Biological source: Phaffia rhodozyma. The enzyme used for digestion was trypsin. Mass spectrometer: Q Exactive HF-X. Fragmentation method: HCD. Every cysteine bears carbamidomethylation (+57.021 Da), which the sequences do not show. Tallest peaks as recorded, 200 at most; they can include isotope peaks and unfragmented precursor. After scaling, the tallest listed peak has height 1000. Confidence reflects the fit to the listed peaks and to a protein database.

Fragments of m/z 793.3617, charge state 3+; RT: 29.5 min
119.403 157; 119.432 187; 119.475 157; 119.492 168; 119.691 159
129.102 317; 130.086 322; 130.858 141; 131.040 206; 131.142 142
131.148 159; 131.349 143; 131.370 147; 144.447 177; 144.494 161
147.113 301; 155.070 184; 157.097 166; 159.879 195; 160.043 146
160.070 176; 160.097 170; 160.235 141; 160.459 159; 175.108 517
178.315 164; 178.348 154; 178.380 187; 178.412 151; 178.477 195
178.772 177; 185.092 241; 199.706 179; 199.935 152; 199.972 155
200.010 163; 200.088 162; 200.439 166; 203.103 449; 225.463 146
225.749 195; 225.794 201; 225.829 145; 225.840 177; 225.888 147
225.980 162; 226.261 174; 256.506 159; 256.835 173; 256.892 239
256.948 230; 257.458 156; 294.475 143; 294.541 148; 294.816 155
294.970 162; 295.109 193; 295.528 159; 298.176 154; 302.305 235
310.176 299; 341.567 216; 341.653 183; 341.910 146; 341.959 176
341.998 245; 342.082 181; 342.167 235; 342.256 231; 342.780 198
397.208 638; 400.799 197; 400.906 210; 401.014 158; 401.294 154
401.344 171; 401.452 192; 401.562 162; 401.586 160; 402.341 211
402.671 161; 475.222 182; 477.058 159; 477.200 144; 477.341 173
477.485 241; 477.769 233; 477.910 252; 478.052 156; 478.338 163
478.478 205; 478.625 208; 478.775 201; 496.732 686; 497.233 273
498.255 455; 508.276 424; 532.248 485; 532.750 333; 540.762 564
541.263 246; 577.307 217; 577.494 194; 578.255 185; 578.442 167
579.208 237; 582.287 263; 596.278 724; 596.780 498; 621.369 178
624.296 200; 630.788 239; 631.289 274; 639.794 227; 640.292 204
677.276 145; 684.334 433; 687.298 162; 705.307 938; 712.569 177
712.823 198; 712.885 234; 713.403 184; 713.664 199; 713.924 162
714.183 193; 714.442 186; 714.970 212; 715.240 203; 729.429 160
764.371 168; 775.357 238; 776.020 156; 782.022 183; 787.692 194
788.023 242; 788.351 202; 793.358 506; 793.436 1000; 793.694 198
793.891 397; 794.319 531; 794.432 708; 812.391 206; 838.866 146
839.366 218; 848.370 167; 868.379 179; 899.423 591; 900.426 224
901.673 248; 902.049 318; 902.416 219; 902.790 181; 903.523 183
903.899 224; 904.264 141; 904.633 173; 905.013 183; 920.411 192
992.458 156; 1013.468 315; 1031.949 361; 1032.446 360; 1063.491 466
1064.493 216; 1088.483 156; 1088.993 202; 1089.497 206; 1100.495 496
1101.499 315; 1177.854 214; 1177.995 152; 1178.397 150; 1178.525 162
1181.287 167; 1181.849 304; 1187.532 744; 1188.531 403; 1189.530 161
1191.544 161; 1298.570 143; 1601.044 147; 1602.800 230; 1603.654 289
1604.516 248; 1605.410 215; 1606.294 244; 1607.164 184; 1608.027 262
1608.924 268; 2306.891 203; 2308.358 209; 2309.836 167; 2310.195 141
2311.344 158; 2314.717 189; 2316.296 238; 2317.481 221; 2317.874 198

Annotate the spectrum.
147.113 [y1] | 310.176 [y2] | 397.208 [y3] | 498.255 [y4] | 684.334 [y5] | 812.391 [y6] | 899.423 [y7] | 1013.468 [y8] | 1100.495 [y9] | 1187.532 [y10] | 1031.949 [y20++] | 1088.483 [y21++] | 203.103 [b2] | 764.371 [b7] | 992.458 [b11] | 496.732 [b11++] | 1063.491 [b12] | 532.248 [b12++] | 1191.544 [b13] | 596.278 [b13++] | 639.794 [b14++] | 129.102 [y1-H2O] | 130.086 [y1-NH3] | 1298.570 [y11-NH3] | 185.092 [b2-H2O] | 298.176 [b3-H2O] | 630.788 [b14-H2O++] | 838.866 [b18-H2O++] | 839.366 [b18-NH3++] | 175.108 [a2] | 787.692 [precursor-NH3+++] | 793.358 [precursor+++] | 497.233 [b11++ 13C] | 532.750 [b12++ 13C] | 596.780 [b13++ 13C] | 631.289 [b14-H2O++ 13C] | 640.292 [b14++ 13C] | 788.023 [precursor-NH3+++ 13C] | 788.351 [precursor-NH3+++ 13C2] | 793.694 [precursor+++ 13C] | 900.426 [y7 13C] | 1032.446 [y20++ 13C] | 1064.493 [b12 13C] | 1088.993 [y21++ 13C] | 1089.497 [y21++ 13C2] | 1101.499 [y9 13C] | 1188.531 [y10 13C] | 1189.530 [y10 13C2]

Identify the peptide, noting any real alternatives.
- TTISHSHGGGGAQSSNSQWTSYK - 0.99

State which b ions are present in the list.
b2, b7, b11, b12, b13 and b14.

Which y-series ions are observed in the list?
y1, y2, y3, y4, y5, y6, y7, y8, y9, y10, y20 and y21.

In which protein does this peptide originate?
Adaptor protein Enigma and related PDZ-LIM proteins (A0A0F7SVD6), residues 503 to 525.